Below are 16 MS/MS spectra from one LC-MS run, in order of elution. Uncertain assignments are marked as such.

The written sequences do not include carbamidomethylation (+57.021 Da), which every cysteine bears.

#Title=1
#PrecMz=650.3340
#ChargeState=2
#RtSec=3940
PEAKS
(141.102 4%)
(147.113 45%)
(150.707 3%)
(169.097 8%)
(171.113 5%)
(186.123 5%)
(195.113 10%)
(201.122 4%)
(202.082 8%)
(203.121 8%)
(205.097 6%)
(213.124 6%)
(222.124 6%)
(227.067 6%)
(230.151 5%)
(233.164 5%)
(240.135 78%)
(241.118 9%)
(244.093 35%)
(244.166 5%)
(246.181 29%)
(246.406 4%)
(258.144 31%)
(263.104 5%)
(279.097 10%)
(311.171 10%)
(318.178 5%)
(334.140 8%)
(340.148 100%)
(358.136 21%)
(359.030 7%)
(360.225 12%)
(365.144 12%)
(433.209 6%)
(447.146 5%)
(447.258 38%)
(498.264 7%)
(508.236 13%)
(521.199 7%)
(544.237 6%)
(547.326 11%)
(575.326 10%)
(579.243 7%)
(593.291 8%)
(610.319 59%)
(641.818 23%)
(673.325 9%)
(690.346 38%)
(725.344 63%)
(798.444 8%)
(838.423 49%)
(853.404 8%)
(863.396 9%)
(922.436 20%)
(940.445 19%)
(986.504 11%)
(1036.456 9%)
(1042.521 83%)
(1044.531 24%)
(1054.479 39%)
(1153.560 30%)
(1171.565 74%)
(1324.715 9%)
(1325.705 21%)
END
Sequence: KEGFIDYSNVK (99%)
Mods: none
Formula: C59H90N14O19
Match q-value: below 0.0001
Neutral mass: 1298.653 Da
Identified fragments: y1 (147.113), internal-SN (202.082), internal-GF (205.097), a2 (230.151), b2-H2O (240.135), b2-NH3 (241.118), y2 (246.181), b2 (258.144), internal-DY (279.097), internal-EGF (334.140), y3 (360.225), internal-YSN (365.144), internal-GFID (433.209), y4 (447.258), a5 (547.326), b5 (575.326), y5-NH3 (593.291), y5 (610.319), parent-NH3^2+ (641.818), b6-NH3 (673.325), b6 (690.346), y6 (725.344), y7 (838.423), b7 (853.404), b8-H2O (922.436), b8 (940.445), b9-H2O (1036.456), y9 (1042.521), b9 (1054.479), b10 (1153.560), y10 (1171.565)

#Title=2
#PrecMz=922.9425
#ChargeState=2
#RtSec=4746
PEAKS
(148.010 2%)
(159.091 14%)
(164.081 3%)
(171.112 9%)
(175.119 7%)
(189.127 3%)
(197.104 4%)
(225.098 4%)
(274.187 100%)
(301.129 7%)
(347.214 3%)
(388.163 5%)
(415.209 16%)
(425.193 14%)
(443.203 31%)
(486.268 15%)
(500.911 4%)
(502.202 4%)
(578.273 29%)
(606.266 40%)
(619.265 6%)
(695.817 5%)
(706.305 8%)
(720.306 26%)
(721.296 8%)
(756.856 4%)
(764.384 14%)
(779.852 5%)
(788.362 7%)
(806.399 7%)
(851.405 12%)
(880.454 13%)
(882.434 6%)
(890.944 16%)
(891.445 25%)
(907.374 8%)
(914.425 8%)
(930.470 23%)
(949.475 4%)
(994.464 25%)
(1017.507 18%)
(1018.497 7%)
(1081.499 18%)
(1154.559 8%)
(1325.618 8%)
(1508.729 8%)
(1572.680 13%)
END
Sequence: VAVWGNHSPTM(ox)YPDVR (90%)
Mods: oxidation on M11
Formula: C82H121N23O24S
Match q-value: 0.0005
Neutral mass: 1843.870 Da
Identified fragments: immonium W (159.091), b2 (171.112), y1 (175.119), internal-HS-CO (197.104), internal-HS (225.098), y2 (274.187), y4 (486.268), b7 (764.384), parent-CH4SO^2+ (890.944), parent-CH4SO^2+ isotope (891.445), parent-NH3^2+ (914.425), y8-CH4SO (930.470), y8 (994.464), y9 (1081.499), y10-CH4SO (1154.559), y12-CH4SO (1325.618)

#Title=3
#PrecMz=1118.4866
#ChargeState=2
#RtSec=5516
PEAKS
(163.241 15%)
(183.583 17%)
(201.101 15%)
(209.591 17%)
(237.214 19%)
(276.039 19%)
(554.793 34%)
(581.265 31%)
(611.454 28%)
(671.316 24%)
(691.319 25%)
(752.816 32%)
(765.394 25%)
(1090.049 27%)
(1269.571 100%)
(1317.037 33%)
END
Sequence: VMEAQM(ox)NFNSSESLANEYR (35%) or VM(ox)EAQMNFNSSESLANEYR (20%)
The site of the modification is ambiguous.
Neutral mass: 2234.959 Da
Identified fragments under the best match: y4 (581.265), y6 (765.394), y11 (1269.571)

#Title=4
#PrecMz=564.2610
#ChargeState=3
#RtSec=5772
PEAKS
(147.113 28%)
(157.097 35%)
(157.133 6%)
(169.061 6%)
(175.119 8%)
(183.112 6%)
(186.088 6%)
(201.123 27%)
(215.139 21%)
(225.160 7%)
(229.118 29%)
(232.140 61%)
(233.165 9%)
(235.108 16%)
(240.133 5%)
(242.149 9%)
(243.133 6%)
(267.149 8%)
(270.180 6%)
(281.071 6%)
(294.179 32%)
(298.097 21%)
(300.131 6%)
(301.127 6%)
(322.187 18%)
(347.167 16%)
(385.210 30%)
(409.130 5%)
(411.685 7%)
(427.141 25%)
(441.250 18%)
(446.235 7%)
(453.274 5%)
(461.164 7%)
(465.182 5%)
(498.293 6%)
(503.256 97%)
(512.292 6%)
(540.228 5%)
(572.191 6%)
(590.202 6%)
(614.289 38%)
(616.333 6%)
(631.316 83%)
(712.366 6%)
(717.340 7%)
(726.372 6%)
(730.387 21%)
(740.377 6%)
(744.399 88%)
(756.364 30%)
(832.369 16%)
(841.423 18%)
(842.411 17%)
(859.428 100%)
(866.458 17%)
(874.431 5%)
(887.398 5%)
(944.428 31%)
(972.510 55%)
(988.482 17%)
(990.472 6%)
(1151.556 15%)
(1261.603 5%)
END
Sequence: IECHYFTNNAFFK (90%)
Mods: only the fixed ones
Formula: C79H107N19O21S
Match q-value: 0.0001
Neutral mass: 1689.761 Da
Identified fragments: y1 (147.113), a2 (215.139), b2 (243.133), y2 (294.179), y3 (441.250), y4 (512.292), b4 (540.228), y6 (740.377), y7 (841.423), y8 (988.482), y9 (1151.556)

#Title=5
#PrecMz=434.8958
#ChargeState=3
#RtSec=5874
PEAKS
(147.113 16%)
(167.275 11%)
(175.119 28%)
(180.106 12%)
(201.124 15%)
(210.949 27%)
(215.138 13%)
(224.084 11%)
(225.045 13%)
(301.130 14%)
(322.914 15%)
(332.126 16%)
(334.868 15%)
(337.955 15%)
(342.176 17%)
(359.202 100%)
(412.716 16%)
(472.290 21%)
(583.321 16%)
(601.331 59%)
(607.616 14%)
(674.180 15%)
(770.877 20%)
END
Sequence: LSAMEAVEIPSR (90%)
Mods: none
Formula: C55H95N15O19S
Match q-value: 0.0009
Neutral mass: 1301.666 Da
Identified fragments: y1 (175.119), y3^2+ (180.106), b2 (201.124), internal-AME (332.126), y3-NH3 (342.176), y3 (359.202), y4 (472.290), y5-H2O (583.321), y5 (601.331)

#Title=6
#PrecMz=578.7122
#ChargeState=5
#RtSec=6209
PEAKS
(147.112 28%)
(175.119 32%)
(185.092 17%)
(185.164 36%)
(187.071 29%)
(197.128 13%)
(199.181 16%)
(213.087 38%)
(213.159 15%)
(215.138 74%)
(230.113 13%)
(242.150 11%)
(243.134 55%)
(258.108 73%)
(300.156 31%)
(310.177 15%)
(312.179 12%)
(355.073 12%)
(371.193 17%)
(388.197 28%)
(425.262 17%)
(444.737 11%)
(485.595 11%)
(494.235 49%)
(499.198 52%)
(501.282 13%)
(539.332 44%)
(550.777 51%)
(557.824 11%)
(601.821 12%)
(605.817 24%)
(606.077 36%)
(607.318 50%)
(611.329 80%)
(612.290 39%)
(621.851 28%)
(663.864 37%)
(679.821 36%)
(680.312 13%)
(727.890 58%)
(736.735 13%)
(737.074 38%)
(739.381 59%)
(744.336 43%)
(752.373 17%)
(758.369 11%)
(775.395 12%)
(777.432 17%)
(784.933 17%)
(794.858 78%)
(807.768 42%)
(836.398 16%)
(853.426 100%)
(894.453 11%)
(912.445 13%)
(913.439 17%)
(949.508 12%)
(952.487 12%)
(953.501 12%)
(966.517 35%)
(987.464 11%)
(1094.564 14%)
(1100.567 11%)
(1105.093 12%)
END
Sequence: AGEIVPDPTRPGHEILLQLNQGEIHR (90%)
Mods: none
Formula: C126H205N39O39
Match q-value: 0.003
Neutral mass: 2888.525 Da
Identified fragments: y1 (175.119), a3 (230.113), b3 (258.108), internal-GEI (300.156), y2 (312.179), b4 (371.193), y3 (425.262), y5 (611.329), y19^3+ (736.735), y6 (739.381), y7-NH3 (836.398), y7 (853.426), b18-H2O^2+ (953.501), y8 (966.517), y9 (1094.564)

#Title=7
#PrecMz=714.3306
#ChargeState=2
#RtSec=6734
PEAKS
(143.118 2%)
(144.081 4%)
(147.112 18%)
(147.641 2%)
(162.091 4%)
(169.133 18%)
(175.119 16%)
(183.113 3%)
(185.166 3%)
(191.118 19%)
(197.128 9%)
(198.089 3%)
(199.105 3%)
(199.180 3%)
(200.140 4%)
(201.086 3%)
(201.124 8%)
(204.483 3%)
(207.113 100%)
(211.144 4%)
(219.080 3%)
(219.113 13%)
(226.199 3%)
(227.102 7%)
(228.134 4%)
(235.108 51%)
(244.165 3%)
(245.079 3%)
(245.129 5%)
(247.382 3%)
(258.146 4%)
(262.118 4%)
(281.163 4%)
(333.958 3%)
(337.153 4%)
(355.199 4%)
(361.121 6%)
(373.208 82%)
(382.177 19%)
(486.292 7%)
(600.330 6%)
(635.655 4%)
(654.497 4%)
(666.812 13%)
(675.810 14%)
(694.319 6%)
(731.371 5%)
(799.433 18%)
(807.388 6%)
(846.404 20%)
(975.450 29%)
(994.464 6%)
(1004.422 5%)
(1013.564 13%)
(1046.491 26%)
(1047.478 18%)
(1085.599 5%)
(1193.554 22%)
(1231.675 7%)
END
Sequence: SFFAEDMNLPEK (99%)
Mods: none
Formula: C64H94N14O21S
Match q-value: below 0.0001
Neutral mass: 1426.647 Da
Identified fragments: y1 (147.112), internal-FA-CO (191.118), internal-NL-CO (200.140), internal-AE (201.086), a2 (207.113), internal-LP (211.144), internal-FA (219.113), internal-PE (227.102), internal-NL (228.134), b2 (235.108), y2-H2O (258.146), y3-H2O (355.199), y3 (373.208), b3 (382.177), y4 (486.292), y5 (600.330), y6 (731.371), y7 (846.404), y8 (975.450), y9 (1046.491), y10 (1193.554)

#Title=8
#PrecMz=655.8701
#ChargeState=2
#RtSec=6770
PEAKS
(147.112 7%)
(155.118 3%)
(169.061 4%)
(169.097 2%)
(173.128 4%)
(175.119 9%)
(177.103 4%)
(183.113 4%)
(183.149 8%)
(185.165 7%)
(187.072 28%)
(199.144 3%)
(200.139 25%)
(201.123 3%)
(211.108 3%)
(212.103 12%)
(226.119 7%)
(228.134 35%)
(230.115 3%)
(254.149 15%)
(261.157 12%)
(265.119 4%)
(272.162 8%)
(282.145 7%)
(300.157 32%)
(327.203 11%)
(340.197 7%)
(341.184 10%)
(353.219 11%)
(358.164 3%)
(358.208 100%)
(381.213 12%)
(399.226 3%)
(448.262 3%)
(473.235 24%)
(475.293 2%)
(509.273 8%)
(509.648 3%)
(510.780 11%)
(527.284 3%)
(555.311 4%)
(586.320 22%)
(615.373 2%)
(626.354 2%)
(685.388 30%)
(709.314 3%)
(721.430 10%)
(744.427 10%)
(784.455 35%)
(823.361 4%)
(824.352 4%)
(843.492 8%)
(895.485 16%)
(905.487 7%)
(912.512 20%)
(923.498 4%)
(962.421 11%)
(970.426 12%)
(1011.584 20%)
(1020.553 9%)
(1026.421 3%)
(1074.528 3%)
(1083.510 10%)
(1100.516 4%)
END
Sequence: EGIVQVVLDPNK (99%)
Mods: none
Formula: C58H99N15O19
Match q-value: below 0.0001
Neutral mass: 1309.726 Da
Identified fragments: y1 (147.112), b2-H2O (169.061), b2 (187.072), internal-VV (199.144), internal-VQ-CO (200.139), internal-PN (212.103), internal-VQ (228.134), y2 (261.157), a3 (272.162), b3-H2O (282.145), b3 (300.157), internal-VQV (327.203), y3-H2O (340.197), y3-NH3 (341.184), y3 (358.208), b4-H2O (381.213), b4 (399.226), y4 (473.235), b5-H2O (509.273), b5 (527.284), y5 (586.320), b6 (626.354), y6 (685.388), y7 (784.455), y8-NH3 (895.485), y8 (912.512), y9 (1011.584)

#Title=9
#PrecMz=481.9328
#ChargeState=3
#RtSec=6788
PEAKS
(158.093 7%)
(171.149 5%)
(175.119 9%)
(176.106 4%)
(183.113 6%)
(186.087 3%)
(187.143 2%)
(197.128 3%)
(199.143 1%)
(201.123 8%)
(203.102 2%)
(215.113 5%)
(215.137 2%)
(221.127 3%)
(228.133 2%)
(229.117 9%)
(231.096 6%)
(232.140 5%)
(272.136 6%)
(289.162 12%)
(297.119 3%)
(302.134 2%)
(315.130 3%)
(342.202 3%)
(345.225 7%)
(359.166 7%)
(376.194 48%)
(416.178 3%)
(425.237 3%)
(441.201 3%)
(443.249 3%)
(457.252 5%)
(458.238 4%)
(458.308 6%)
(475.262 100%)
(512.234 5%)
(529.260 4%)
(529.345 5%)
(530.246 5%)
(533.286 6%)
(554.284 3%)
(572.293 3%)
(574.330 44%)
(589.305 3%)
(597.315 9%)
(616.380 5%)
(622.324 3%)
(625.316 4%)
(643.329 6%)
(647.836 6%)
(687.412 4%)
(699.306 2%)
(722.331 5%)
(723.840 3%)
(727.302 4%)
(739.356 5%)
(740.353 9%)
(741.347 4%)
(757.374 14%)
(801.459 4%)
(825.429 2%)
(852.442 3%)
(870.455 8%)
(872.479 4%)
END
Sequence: LDLTEANIVVSGGR (99%)
Mods: none
Formula: C61H106N18O22
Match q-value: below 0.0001
Neutral mass: 1442.777 Da
Identified fragments: y1-NH3 (158.093), internal-VV-CO (171.149), y1 (175.119), internal-AN (186.087), internal-LT-CO (187.143), internal-LT-H2O (197.128), internal-VV (199.143), a2 (201.123), internal-TE-CO (203.102), y2-NH3 (215.113), internal-LT (215.137), internal-NI (228.133), b2 (229.117), internal-TE (231.096), y2 (232.140), y3-NH3 (272.136), y3 (289.162), internal-EAN-H2O (297.119), internal-TEA (302.134), internal-EAN (315.130), b3 (342.202), y4-NH3 (359.166), y4 (376.194), internal-TEAN (416.178), b4-H2O (425.237), b4 (443.249), y5-H2O (457.252), y5-NH3 (458.238), y5 (475.262), b5-H2O (554.284), b5 (572.293), y6 (574.330), b6-H2O (625.316), b6 (643.329), y7 (687.412), b7-H2O (739.356), b7 (757.374), y8 (801.459), b8-H2O (852.442), b8 (870.455)

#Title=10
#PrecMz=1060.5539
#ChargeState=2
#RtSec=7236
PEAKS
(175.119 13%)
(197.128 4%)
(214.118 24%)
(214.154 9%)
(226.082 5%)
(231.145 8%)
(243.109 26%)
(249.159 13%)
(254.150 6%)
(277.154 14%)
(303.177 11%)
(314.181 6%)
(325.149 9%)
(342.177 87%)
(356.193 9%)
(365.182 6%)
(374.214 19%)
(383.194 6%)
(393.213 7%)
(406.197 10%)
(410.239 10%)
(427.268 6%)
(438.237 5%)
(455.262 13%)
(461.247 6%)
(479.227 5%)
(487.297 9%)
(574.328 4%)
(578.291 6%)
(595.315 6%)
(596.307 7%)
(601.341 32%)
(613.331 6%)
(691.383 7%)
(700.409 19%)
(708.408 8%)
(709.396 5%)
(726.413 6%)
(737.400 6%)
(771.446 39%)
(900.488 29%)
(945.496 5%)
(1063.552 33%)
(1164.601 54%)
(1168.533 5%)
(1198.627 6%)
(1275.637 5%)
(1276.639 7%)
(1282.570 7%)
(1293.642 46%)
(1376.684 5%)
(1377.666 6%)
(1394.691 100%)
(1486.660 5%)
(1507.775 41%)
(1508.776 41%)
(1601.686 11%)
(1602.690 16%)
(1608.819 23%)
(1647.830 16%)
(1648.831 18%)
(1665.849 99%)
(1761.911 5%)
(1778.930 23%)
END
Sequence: VNQIGTLTETYEAVNLAQR (99%)
Mods: none
Formula: C91H150N26O32
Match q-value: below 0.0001
Neutral mass: 2119.093 Da
Identified fragments: y1 (175.119), b2 (214.118), internal-NQ (243.109), y2 (303.177), a3 (314.181), b3-NH3 (325.149), b3 (342.177), internal-NQI (356.193), y3 (374.214), a4 (427.268), b4-NH3 (438.237), b4 (455.262), y4 (487.297), b6-H2O (595.315), b6-NH3 (596.307), y5 (601.341), b6 (613.331), y6 (700.409), b7-H2O (708.408), b7 (726.413), y7 (771.446), y8 (900.488), y9 (1063.552), y10 (1164.601), y11-H2O (1275.637), y11-H2O isotope (1276.639), y11 (1293.642), y12-H2O (1376.684), y12-NH3 (1377.666), y12 (1394.691), y13 (1507.775), y13 isotope (1508.776), y14 (1608.819), y15-H2O (1647.830), y15-H2O isotope (1648.831), y15 (1665.849), y16-NH3 (1761.911), y16 (1778.930)

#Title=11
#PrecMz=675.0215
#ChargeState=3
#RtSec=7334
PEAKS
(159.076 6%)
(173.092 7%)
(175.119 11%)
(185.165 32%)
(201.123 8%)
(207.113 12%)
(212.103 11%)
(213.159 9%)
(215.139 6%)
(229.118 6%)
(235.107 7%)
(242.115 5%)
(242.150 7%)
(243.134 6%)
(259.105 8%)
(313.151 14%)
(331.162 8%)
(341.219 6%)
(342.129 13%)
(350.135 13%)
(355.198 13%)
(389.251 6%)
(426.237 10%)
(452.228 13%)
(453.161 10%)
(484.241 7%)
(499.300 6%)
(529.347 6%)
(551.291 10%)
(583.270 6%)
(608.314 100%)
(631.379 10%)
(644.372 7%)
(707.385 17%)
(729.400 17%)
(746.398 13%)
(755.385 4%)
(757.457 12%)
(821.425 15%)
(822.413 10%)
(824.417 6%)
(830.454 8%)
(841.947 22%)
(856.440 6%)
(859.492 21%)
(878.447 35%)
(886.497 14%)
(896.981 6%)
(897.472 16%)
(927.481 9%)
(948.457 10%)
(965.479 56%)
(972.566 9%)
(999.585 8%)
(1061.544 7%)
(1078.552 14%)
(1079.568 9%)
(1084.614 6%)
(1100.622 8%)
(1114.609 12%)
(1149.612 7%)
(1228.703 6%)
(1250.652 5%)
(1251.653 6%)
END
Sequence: ASATIESLTALSGNVGVNYR (99%)
Mods: none
Formula: C86H143N25O31
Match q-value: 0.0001
Neutral mass: 2022.043 Da
Identified fragments: b2 (159.076), internal-AT (173.092), y1 (175.119), internal-SL (201.123), b3-H2O (212.103), internal-TI (215.139), internal-IE (243.134), internal-SGN (259.105), b4-H2O (313.151), b4 (331.162), b5-H2O (426.237), y3 (452.228), y4 (551.291), y5 (608.314), y6 (707.385), b8-H2O (755.385), y7 (821.425), b9-H2O (856.440), y8 (878.447), y17^2+ (897.472), b10-H2O (927.481), y9-NH3 (948.457), y9 (965.479), y10-NH3 (1061.544), y10 (1078.552), y11 (1149.612), y12 (1250.652), y12 isotope (1251.653)

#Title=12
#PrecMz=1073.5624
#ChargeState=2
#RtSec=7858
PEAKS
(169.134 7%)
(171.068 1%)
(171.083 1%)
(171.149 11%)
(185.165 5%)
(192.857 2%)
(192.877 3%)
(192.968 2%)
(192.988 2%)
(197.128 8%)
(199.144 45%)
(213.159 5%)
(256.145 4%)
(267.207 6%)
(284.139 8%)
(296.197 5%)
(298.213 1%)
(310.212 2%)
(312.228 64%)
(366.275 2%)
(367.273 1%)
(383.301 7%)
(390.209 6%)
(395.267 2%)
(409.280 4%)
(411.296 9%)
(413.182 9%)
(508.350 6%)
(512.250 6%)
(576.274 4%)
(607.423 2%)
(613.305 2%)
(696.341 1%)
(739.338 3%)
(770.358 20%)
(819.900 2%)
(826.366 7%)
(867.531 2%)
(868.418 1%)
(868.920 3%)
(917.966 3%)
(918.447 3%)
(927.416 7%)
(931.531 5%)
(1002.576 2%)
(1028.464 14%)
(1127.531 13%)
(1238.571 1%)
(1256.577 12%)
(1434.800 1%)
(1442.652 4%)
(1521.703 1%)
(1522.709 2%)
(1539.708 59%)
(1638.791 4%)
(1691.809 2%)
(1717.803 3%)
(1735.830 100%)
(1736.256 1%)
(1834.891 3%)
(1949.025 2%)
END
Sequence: VVLVPVPWEVTTSYGEGASR (99%)
Mods: none
Formula: C98H152N24O30
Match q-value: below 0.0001
Neutral mass: 2145.110 Da
Identified fragments: internal-VP-CO (169.134), a2 (171.149), internal-VL-CO (185.165), internal-VP (197.128), b2 (199.144), internal-VL (213.159), internal-PW-CO (256.145), internal-PW (284.139), internal-VPV (296.197), internal-LVP (310.212), b3 (312.228), a4 (383.301), y4 (390.209), internal-VLVP (409.280), b4 (411.296), internal-PWE (413.182), b5 (508.350), internal-VPWE (512.250), y6 (576.274), b6 (607.423), y7 (739.338), y14^2+ (770.358), y8 (826.366), y16^2+ (868.418), y16^2+ isotope (868.920), y9 (927.416), y10 (1028.464), y11 (1127.531), y12-H2O (1238.571), y12 (1256.577), y13 (1442.652), y14-H2O (1521.703), y14-H2O isotope (1522.709), y14 (1539.708), y16 (1735.830), y17 (1834.891)

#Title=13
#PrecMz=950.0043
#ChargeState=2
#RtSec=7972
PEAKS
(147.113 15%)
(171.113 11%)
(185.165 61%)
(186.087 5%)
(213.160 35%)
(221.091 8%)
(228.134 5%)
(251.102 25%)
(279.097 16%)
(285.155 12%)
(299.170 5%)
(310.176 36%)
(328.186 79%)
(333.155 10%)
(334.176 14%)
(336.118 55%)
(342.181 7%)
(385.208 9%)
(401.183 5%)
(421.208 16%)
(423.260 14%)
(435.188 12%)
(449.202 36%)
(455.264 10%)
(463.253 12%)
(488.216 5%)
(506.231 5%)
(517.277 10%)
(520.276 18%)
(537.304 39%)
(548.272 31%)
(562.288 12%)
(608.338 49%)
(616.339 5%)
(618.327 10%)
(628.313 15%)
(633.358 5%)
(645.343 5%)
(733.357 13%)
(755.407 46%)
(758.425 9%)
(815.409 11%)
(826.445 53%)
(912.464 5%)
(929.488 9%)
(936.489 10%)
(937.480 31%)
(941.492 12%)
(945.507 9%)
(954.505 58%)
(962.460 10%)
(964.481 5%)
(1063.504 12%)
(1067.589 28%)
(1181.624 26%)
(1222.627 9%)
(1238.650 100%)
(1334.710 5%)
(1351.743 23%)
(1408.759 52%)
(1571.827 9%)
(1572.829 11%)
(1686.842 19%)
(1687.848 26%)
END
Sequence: IVDYGLGNIQAFANLYK (99%)
Mods: none
Formula: C89H135N21O25
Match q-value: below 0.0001
Neutral mass: 1897.994 Da
Identified fragments: y1 (147.113), internal-GL (171.113), a2 (185.165), internal-AN (186.087), b2 (213.160), internal-YG (221.091), internal-NI (228.134), internal-DY-CO (251.102), internal-DY (279.097), internal-LGN (285.155), internal-ANL (299.170), y2 (310.176), b3 (328.186), internal-FAN (333.155), internal-YGL (334.176), internal-DYG (336.118), y3 (423.260), internal-VDYG (435.188), internal-DYGL (449.202), y4-NH3 (520.276), y4 (537.304), b5 (548.272), y5 (608.338), y6 (755.407), y7 (826.445), y8-NH3 (937.480), parent-NH3^2+ (941.492), b9 (945.507), y8 (954.505), y9 (1067.589), y10 (1181.624), y11 (1238.650), y12-NH3 (1334.710), y12 (1351.743), y13 (1408.759), y14 (1571.827), y14 isotope (1572.829), y15 (1686.842), y15 isotope (1687.848)

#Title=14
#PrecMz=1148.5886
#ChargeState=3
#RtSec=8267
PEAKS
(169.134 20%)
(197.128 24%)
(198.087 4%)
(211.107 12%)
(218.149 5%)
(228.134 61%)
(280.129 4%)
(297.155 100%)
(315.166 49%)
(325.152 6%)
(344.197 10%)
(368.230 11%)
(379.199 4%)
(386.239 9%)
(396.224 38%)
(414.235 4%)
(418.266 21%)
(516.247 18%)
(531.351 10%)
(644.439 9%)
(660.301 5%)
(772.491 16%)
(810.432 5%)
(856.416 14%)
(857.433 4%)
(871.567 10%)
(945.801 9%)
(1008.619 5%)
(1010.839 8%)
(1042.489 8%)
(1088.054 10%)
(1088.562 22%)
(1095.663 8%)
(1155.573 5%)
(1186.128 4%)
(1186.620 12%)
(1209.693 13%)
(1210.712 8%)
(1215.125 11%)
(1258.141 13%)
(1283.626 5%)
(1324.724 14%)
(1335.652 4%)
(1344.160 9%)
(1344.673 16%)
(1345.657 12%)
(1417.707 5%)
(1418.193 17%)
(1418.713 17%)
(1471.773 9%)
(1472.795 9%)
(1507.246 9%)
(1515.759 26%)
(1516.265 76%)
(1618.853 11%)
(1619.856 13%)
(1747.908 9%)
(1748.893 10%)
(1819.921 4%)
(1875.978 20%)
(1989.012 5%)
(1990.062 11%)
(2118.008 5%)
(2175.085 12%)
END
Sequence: VQSVPVFGDSGPVGELGAEFFDNSHVQLLSLAK (99%)
Mods: none
Formula: C156H239N39O49
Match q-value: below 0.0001
Neutral mass: 3442.744 Da
Identified fragments: internal-VP-CO (169.134), internal-VP (197.128), b2-NH3 (211.107), y2 (218.149), b2 (228.134), b3-H2O (297.155), b3 (315.166), internal-PVF (344.197), a4 (386.239), b4-H2O (396.224), b4 (414.235), y4 (418.266), internal-PVFGD (516.247), y5 (531.351), y6 (644.439), y7 (772.491), y8 (871.567), y9 (1008.619), y20^2+ (1088.054), y20^2+ isotope (1088.562), y10 (1095.663), y22^2+ (1186.128), y22^2+ isotope (1186.620), y11 (1209.693), y24^2+ (1258.141), y12 (1324.724), y26-NH3^2+ (1335.652), y26^2+ (1344.160), y26^2+ isotope (1344.673), y27^2+ (1417.707), y13 (1471.773), y29-NH3^2+ (1507.246), y29^2+ (1515.759), y29^2+ isotope (1516.265), y14 (1618.853), y14 isotope (1619.856), y15 (1747.908), y17 (1875.978), y18 (1989.012), y20 (2175.085)

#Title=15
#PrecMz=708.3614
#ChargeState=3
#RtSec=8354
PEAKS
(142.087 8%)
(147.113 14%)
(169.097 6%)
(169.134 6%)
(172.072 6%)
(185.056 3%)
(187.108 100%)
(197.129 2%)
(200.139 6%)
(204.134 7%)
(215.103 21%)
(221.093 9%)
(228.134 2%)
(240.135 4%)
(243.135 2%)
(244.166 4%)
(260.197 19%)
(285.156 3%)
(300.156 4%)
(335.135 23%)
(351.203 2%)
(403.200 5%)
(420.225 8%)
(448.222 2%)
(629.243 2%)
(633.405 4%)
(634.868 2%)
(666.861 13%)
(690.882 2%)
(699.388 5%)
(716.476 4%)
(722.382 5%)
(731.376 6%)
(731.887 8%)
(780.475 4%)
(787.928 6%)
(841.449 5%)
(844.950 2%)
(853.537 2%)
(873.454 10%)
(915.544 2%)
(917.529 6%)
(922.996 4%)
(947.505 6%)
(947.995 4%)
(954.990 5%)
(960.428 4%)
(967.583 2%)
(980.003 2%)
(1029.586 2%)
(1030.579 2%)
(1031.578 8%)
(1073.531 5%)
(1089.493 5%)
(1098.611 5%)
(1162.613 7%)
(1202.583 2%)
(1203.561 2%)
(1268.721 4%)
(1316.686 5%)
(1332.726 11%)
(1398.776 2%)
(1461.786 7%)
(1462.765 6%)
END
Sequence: DVYGNIEGLMNHFM(ox)LIIK (99%)
Mods: oxidation on M14
Formula: C96H151N23O27S2
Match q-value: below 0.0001
Neutral mass: 2122.062 Da
Identified fragments: y1 (147.113), internal-GN (172.072), a2 (187.108), internal-NI-CO (200.139), b2 (215.103), internal-YG (221.093), internal-NI (228.134), internal-IE (243.135), y2 (260.197), internal-GNI (285.156), internal-IEG (300.156), internal-YGN (335.135), internal-YGNI (448.222), y5 (633.405), y11-CH4SO^2+ (634.868), y11^2+ (666.861), y12-CH4SO^2+ (699.388), y6-CH4SO (716.476), y12-H2O^2+ (722.382), y12^2+ (731.376), y6 (780.475), y13^2+ (787.928), y14^2+ (844.950), y7-CH4SO (853.537), y15^2+ (873.454), y7 (917.529), y16-CH4SO^2+ (922.996), y16^2+ (954.990), y8 (1031.578), y9-CH4SO (1098.611), y9 (1162.613), y11-CH4SO (1268.721), y11 (1332.726), y12 (1461.786)

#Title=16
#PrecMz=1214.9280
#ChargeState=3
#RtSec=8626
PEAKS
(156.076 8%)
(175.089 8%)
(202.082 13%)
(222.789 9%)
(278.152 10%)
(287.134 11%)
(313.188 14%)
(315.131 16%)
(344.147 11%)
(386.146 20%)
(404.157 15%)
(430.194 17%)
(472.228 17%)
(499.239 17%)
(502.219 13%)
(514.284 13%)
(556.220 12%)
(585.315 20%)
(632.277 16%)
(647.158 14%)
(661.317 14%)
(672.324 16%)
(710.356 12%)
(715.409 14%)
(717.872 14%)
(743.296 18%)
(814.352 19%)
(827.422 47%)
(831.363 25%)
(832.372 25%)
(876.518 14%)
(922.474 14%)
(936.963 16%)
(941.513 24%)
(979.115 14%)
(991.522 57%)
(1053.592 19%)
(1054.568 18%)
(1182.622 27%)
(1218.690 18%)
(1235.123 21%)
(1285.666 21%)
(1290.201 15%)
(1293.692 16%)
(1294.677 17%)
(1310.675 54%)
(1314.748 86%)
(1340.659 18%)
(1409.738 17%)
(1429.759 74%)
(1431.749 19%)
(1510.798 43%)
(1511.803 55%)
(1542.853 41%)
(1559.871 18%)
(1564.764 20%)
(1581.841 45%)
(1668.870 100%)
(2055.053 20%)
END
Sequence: AM(ox)NSLDQAIQTNAASAEEISATVQEILNQAHVMK (90%)
Mods: oxidation on M2
Formula: C151H252N44O56S2
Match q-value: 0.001
Neutral mass: 3641.762 Da
Identified fragments: y2 (278.152), internal-TNA (287.134), internal-QAI (313.188), internal-DQA (315.131), internal-NSLD (430.194), y4 (514.284), y5 (585.315), y7 (827.422), y9 (1053.592), y10 (1182.622), y11 (1310.675), y12 (1409.738), y13 (1510.798), y13 isotope (1511.803), y14 (1581.841), y15 (1668.870)

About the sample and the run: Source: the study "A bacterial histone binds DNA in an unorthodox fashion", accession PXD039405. Sample conditions: organism: Bdellovibrio bacteriovorus; material: cells; extract: whole cell extract; method: Q Exactive, HCD, 120 min gradient. The protease here was trypsin. For these spectra the fragmentation method was HCD.